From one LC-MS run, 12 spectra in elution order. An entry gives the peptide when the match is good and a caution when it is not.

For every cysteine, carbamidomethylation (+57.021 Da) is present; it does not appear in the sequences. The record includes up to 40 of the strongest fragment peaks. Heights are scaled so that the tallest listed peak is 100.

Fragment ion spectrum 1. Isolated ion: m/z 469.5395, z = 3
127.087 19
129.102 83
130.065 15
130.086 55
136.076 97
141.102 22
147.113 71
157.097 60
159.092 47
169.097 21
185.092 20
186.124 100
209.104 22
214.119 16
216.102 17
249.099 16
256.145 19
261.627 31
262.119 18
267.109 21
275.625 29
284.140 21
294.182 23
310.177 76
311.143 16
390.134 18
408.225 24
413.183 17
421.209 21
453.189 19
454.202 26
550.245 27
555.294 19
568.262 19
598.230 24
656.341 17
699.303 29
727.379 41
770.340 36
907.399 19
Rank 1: SPWEHAMEEYK
Match confidence: confident
PTMs: none; Formula: C63H87N15O20S; Cleavages seen: 7 of 10; From protein: 4-hydroxy-3-methylbut-2-enyl diphosphate reductase (ispH, Q8RI52); Residues: 721-731; Neutral mass: 1405.597 Da; Order taken from the database: S1-P2, W3-E4
What each peak is: y1-H2O at 129.10, y1-NH3 at 130.09, Imm-Y at 136.08, y1 at 147.11, a2 at 157.10, Imm-W at 159.09, b2 at 185.09, int(HA) at 209.10, int(EH-H2O) at 249.10, int(PW-CO) at 256.15, int(EH) at 267.11, int(PW) at 284.14, y2 at 310.18, int(MEE) at 390.13, int(PWE) at 413.18, y3-H2O at 421.21, int(WEH) at 453.19, y7^2+ at 454.20, int(PWEH) at 550.25, y4 at 568.26, y5 at 699.30, y6 at 770.34, y7 at 907.40

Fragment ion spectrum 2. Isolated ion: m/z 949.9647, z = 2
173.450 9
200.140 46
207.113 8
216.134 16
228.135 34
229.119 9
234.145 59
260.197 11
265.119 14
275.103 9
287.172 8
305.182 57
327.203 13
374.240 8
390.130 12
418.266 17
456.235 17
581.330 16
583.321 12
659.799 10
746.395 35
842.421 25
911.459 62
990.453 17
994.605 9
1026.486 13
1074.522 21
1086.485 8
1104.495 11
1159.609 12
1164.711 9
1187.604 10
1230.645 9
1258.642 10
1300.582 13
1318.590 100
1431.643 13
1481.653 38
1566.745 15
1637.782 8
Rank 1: EYDPLRTDNVDYIASK
Match confidence: fairly confident
PTMs: none; Formula: C83H127N21O30; Cleavages seen: 7 of 15; From protein: Acyltransferase (HMPREF0397_1841, D5RF56); Residues: 394-409; Neutral mass: 1897.915 Da; Order taken from the database: E1-D3, P4-D8, V10-D11, S15-K16
What each peak is: y2-H2O at 216.13, y2 at 234.15, a2 at 265.12, b2-H2O at 275.10, y3-H2O at 287.17, y3 at 305.18, b3-H2O at 390.13, y4 at 418.27, y5 at 581.33, int(PLRTD) at 583.32, b11^2+ at 659.80, y13^2+ at 746.40, b8 at 990.45, b9-H2O at 1086.49, b9 at 1104.50, b11-H2O at 1300.58, b11 at 1318.59, b12 at 1481.65

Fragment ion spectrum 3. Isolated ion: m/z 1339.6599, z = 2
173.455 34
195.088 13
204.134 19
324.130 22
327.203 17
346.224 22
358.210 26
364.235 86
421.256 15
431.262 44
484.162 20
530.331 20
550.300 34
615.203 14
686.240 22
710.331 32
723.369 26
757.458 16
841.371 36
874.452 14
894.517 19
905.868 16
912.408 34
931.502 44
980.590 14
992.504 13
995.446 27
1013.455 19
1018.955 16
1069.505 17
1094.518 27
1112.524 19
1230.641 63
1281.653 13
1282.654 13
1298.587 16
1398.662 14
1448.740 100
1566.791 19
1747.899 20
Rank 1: LIHGECMATVGEVGNSEHNLVNIGK
Match confidence: tentative
Other contenders: LIHGECMATVGEVGNSEHNLVNLGK (tentative)
Neutral mass: 2677.305 Da
What each peak is, taking the likeliest candidate: int(HG) at 195.09, y2 at 204.13, int(HGE) at 324.13, int(NLV) at 327.20, b3-H2O at 346.22, b3 at 364.24, b4 at 421.26, y4 at 431.26, int(HGEC) at 484.16, y5 at 530.33, b5 at 550.30, b6 at 710.33, y7 at 757.46, b7 at 841.37, y8 at 894.52, b8 at 912.41, b9-H2O at 995.45, b9 at 1013.46, b10-H2O at 1094.52, b10 at 1112.52, y12 at 1281.65, y12 isotope at 1282.65, b12 at 1298.59, y15 at 1566.79

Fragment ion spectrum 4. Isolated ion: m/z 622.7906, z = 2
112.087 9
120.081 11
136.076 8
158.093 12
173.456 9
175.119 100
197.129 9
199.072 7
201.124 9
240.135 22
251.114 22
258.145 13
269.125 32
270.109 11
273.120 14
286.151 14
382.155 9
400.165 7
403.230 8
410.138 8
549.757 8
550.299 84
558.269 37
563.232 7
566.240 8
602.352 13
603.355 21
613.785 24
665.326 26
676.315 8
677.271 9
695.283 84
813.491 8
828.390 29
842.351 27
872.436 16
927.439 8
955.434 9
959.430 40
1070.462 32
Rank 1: ERMYDFLDR
Match confidence: confident
PTMs: none; Formula: C54H81N15O17S; Cleavages seen: 8 of 8; From protein: Large ribosomal subunit protein uL5 (rplE, Q8RIG8); Residues: 98-106; Neutral mass: 1243.567 Da; Order taken from the database: none
What each peak is: Imm-R-NH3 at 112.09, Imm-F at 120.08, Imm-Y at 136.08, y1-NH3 at 158.09, y1 at 175.12, b2-NH3 at 269.13, y2-NH3 at 273.12, b2 at 286.15, b3-NH3 at 400.17, y3 at 403.23, int(MYD) at 410.14, y8-NH3^2+ at 549.76, y4 at 550.30, y8^2+ at 558.27, b4-NH3 at 563.23, int(RMYD) at 566.24, prec-H2O^2+ at 613.79, y5 at 665.33, b5-H2O at 677.27, b5 at 695.28, y6 at 828.39, b6 at 842.35, a7 at 927.44, b7 at 955.43, y7 at 959.43, b8 at 1070.46

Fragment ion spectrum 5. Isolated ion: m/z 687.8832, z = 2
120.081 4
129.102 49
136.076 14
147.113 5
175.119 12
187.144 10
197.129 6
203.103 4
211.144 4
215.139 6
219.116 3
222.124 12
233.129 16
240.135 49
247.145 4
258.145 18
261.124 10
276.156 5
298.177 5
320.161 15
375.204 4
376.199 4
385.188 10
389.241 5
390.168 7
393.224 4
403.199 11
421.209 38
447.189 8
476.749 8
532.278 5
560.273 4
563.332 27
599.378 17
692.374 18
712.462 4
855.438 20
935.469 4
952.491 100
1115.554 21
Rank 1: LTTAEM[Oxidation]LPIIEK
Match confidence: confident
PTMs: oxidation on M6; Formula: C61H107N13O20S; Cleavages seen: 6 of 11; From protein: HMGL-like protein (oadA, D5RB19); Residues: 23-34; Neutral mass: 1373.752 Da; Order taken from the database: L1-T2, T3-M6, P8-I9
What each peak is: y1-H2O at 129.10, y1 at 147.11, a2 at 187.14, b2-H2O at 197.13, b2 at 215.14, y2-H2O at 258.15, y2 at 276.16, b3-H2O at 298.18, y3 at 389.24, y5 at 599.38, y6 at 712.46, b8-H2O at 855.44
Likely interfering peptide: EKYPYEGIFAR [z=2] - y1 at 175.12, y3 at 393.22, b3 at 421.21, y5 at 563.33, y6 at 692.37, y8 at 952.49, y9 at 1115.55

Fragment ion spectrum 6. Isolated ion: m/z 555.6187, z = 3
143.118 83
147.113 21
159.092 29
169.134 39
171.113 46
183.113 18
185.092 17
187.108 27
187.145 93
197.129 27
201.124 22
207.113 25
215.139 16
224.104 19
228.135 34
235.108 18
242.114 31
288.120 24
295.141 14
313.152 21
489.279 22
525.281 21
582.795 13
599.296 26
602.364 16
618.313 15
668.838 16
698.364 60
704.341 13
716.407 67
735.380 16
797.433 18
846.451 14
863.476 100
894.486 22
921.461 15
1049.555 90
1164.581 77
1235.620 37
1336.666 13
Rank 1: VAGTTADWFNIRGEK
Match confidence: confident
PTMs: none; Formula: C74H113N21O23; Cleavages seen: 11 of 14; From protein: Outer membrane autotransporter barrel domain protein (HMPREF0397_0489, D5RBA4); Residues: 3727-3741; Neutral mass: 1663.834 Da; Order taken from the database: V1-A2, R12-E14
What each peak is: a2 at 143.12, y1 at 147.11, Imm-W at 159.09, b2 at 171.11, b3 at 228.14, int(TAD) at 288.12, y4 at 489.28, y8^2+ at 525.28, y9^2+ at 582.80, y5 at 602.36, y10^2+ at 618.31, y11^2+ at 668.84, y6 at 716.41, y7-NH3 at 846.45, y7 at 863.48, y8 at 1049.56, y9 at 1164.58, y10 at 1235.62, y11 at 1336.67

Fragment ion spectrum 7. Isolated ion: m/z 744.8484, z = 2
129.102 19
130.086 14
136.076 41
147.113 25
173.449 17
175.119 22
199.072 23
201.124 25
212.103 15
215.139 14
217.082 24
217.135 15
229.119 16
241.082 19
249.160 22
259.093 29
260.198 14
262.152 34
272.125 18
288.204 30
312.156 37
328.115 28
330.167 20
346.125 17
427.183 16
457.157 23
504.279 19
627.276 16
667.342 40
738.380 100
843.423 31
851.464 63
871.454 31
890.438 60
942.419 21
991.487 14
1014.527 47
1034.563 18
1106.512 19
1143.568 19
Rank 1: ESEEYIAYLESR
Match confidence: confident
PTMs: none; Formula: C65H97N15O25; Cleavages seen: 9 of 11; From protein: von Willebrand factor type A domain protein (HMPREF0397_0220, D5RAI5); Residues: 469-480; Neutral mass: 1487.682 Da; Order taken from the database: E1-S2, L9-E10
What each peak is: Imm-Y at 136.08, y1 at 175.12, b2-H2O at 199.07, b2 at 217.08, int(EE-H2O) at 241.08, int(EE) at 259.09, y2 at 262.15, int(LES-H2O) at 312.16, b3-H2O at 328.12, int(LES) at 330.17, b3 at 346.13, b4-H2O at 457.16, y4 at 504.28, y5 at 667.34, y6 at 738.38, y7 at 851.46, y8 at 1014.53, y9 at 1143.57

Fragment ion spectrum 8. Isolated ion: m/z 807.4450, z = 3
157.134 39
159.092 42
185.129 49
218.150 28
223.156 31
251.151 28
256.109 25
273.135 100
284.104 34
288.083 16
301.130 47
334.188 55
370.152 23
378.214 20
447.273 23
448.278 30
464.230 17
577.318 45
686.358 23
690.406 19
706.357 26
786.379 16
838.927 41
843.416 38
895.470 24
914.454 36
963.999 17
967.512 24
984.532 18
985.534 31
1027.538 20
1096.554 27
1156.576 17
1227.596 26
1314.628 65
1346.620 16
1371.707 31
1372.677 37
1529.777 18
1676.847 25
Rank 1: AIIPVHIFGTPANMDRINEIAK
Match confidence: fairly confident
PTMs: none; Formula: C109H178N30O30S; Cleavages seen: 7 of 21; From protein: DegT/DnrJ/EryC1/StrS aminotransferase family protein (degT, D5RFH1); Residues: 134-155; Neutral mass: 2419.313 Da; Order taken from the database: A1-I2, I3-V5, G9-T10, P11-I20, A21-K22
What each peak is: a2 at 157.13, b2 at 185.13, y2 at 218.15, int(PVH) at 334.19, int(IPVH) at 447.27, y12^2+ at 686.36, y15^2+ at 838.93, y16^2+ at 895.47, y17^2+ at 964.00, y12 at 1371.71, y14 at 1529.78, y15 at 1676.85
Likely interfering peptide: NWSMENYIETTVK [z=2] - b2 at 301.13, y4 at 448.28, y5 at 577.32, y6 at 690.41, y8 at 967.51, y9 at 1096.55, y10 at 1227.60, y11 at 1314.63

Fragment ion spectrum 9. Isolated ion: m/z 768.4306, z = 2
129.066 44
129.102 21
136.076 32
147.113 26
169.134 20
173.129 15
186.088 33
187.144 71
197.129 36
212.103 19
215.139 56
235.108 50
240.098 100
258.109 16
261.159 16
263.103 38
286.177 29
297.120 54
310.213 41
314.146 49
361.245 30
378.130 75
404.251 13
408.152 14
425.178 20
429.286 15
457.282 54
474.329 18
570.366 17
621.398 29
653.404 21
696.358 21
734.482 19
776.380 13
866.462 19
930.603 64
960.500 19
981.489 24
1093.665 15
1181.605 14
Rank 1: EQGQYPVIFITLK
Match confidence: confident
PTMs: none; Formula: C73H114N16O20; Cleavages seen: 8 of 12; From protein: AAA-ATPase-like domain-containing protein (HMPREF0397_1923, D5RFD8); Residues: 113-125; Neutral mass: 1534.847 Da; Order taken from the database: E1-Q2, G3-Q4, P6-V7, T11-L12
What each peak is: y1-H2O at 129.10, Imm-Y at 136.08, y1 at 147.11, b2-H2O at 240.10, b2 at 258.11, b3-H2O at 297.12, int(PVI) at 310.21, int(QGQ) at 314.15, y3 at 361.25, b4-H2O at 425.18, int(PVIF) at 457.28, y4 at 474.33, int(PVIFI) at 570.37, y5 at 621.40, y6 at 734.48, y8 at 930.60, y9 at 1093.67

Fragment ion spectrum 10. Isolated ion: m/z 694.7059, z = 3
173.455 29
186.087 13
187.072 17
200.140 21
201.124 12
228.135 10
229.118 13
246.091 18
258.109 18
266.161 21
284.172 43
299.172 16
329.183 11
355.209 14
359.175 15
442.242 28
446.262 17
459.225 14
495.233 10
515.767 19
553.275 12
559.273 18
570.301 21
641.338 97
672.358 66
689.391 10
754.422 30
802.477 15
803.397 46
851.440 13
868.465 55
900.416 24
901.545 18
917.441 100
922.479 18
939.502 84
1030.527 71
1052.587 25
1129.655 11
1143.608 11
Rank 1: KVDSEIMNLLANIAQSAHK
Match confidence: confident
PTMs: none; Formula: C89H152N26O29S; Cleavages seen: 13 of 18; From protein: Adenylosuccinate lyase (purB, D5RBX9); Residues: 239-257; Neutral mass: 2081.096 Da; Order taken from the database: K1-E5, H18-K19
What each peak is: int(AN) at 186.09, int(NL-CO) at 200.14, int(NL) at 228.14, int(MN) at 246.09, y2-H2O at 266.16, y2 at 284.17, int(LAN) at 299.17, y3 at 355.21, int(IMN) at 359.18, y4 at 442.24, b8^2+ at 459.23, b9^2+ at 515.77, y5-NH3 at 553.28, b5 at 559.27, y5 at 570.30, y6 at 641.34, b6 at 672.36, y7 at 754.42, b7 at 803.40, y8-NH3 at 851.44, y8 at 868.47, b8-NH3 at 900.42, b8 at 917.44, y9-NH3 at 922.48, y9 at 939.50, b9 at 1030.53, y10 at 1052.59, b10 at 1143.61

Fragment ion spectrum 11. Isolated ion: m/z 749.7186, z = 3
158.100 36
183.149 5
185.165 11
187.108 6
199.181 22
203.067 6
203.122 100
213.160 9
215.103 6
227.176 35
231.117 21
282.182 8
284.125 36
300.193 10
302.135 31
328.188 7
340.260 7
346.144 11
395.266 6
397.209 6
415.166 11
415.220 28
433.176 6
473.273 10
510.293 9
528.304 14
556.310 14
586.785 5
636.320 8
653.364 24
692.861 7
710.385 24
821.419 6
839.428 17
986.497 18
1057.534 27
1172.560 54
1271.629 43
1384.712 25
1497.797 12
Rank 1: TLVGNYMTSLDMGGFSISLLK
Match confidence: tentative
Other contenders: ILDNNCDGAIIGVKCKDTIK (doubtful)
Neutral mass: 2246.134 Da
What each peak is, taking the likeliest candidate: none

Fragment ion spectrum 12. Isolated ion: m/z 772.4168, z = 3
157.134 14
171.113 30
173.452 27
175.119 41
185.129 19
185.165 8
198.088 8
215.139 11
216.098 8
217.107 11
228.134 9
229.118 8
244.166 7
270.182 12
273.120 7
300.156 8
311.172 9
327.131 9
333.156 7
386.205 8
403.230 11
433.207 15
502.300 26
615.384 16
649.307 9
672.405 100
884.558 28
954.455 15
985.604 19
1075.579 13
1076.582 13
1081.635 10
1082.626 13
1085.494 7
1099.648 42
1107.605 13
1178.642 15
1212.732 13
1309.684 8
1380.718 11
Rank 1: AVETGGADGLTMINTLVGIVLDR
Match confidence: confident
PTMs: none; Formula: C99H171N27O34S; Cleavages seen: 11 of 22; From protein: Dihydroorotate dehydrogenase B (NAD(+)), catalytic subunit (pyrD, Q8RG85); Residues: 180-202; Neutral mass: 2314.229 Da; Order taken from the database: A1-V2, T4-M12, L16-V17, L21-D22
What each peak is: b2 at 171.11, y1 at 175.12, int(NT-H2O) at 198.09, int(LT) at 215.14, int(NT) at 216.10, int(IN) at 228.13, int(VE) at 229.12, int(LVG) at 270.18, y2-NH3 at 273.12, b3 at 300.16, y3-NH3 at 386.21, y3 at 403.23, y4 at 502.30, y5 at 615.38, y6 at 672.41, y8 at 884.56, b11-H2O at 954.46, y9 at 985.60, y10-H2O at 1081.64, y10-NH3 at 1082.63, b12-H2O at 1085.49, y10 at 1099.65, y11 at 1212.73

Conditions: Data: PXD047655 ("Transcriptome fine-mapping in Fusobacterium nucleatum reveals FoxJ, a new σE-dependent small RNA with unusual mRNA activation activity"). In terms of species, the sample is from Fusobacterium nucleatum subsp. nucleatum ATCC 23726. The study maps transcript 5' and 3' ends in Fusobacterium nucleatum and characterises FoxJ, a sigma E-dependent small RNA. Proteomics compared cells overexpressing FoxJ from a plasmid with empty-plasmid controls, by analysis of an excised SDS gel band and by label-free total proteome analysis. The sample: strain: ATCC 23726; material: cells; genome: NZ_CP028109.1. Enzyme: trypsin. Peptides were fragmented with HCD and the spectra were recorded on Orbitrap Fusion.